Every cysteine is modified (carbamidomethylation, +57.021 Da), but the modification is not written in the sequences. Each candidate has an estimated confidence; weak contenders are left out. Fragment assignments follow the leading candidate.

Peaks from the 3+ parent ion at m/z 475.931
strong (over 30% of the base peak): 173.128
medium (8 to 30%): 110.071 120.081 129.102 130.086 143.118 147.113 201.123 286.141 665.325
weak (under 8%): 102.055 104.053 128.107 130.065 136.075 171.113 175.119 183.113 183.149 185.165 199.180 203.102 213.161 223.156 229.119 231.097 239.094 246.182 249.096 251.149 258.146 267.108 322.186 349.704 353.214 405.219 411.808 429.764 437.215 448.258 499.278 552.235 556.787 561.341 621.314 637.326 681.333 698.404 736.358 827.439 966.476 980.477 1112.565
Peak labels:
173.13	a2
147.11	y1
201.12	b2
129.10	y1-H2O
130.09	y1-NH3
110.07	immonium H
143.12	int(GI-CO)
286.14	int(LDG)
448.26	y4
827.44	y7
246.18	y2
561.34	y5
229.12	int(LD)
698.40	y6
183.11	b2-H2O
349.70	y6++
556.79	y10++
322.19	int(HIA)
499.28	y9++
171.11	int(GI)
267.11	int(EH)
437.22	int(GIEH)
104.05	immonium M
102.06	immonium E
1112.57	y10
249.10	int(EH-H2O)
251.15	int(HI)
405.22	y7-H2O++
223.16	int(HI-CO)
Leading candidate: SLLDGIEHIAMVK
Confidence in the match: very high, 99%
Explained intensity: 74%
Bond coverage: 9 of 12
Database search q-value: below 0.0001
Neutral mass: 1424.771 Da
Order not fixed by the main ion series: S1-L2, G5-I6, A10-M11

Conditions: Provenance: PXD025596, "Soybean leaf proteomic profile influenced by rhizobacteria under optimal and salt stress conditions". The specimen is from Glycine max. Recorded for this sample: material: leaf; setting: growth chamber, vermiculite; time: 28 days after planting. Digestion enzyme: trypsin. Note that the instrument was Q Exactive HF.